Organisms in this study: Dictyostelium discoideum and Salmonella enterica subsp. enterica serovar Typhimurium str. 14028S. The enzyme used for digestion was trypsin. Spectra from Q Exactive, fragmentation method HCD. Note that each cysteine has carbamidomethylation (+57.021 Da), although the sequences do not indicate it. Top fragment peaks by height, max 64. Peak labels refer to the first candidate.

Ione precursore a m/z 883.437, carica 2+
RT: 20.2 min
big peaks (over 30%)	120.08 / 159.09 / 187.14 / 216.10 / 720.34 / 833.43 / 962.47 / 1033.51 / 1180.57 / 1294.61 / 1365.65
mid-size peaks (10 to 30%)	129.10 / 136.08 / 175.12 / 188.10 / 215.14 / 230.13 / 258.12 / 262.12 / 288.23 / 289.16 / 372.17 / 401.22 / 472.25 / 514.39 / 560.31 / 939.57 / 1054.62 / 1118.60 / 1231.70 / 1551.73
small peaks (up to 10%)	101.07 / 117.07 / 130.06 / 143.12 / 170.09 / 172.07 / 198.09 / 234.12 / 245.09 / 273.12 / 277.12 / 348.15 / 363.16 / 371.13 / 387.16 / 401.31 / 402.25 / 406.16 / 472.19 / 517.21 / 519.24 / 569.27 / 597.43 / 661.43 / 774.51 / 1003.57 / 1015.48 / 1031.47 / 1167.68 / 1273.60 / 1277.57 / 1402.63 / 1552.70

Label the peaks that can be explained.
175.12  y1 +R
289.16  y2 +N
402.25  y3 +L
560.31  y5 +GT
720.34  y6 +C
833.43  y7 +I
962.47  y8 +E
1033.51  y9 +A
1180.57  y10 +F
1294.61  y11 +N
1365.65  y12 +A
1551.73  y13 +W
215.14  b2 +TI
401.22  b3 +W
472.25  b4 +A
569.27  b5-NH3
187.14  a2
230.13  internal WA-CO
234.12  internal NF-CO
258.12  internal WA
262.12  internal NF
348.15  internal FAE
372.17  internal WAN
120.08  imm. F
159.09  imm. W

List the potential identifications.
TIWANFAEICGTLNR [99%]

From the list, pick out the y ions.
y1, y2, y3, y5, y6, y7, y8, y9, y10, y11, y12 and y13.

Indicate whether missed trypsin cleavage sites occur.
The peptide contains none.

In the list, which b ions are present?
b2, b3 and b4.

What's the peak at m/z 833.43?
The signal at m/z 833.43 corresponds to y7, namely the last 7 residues (ICGTLNR), charge 1+.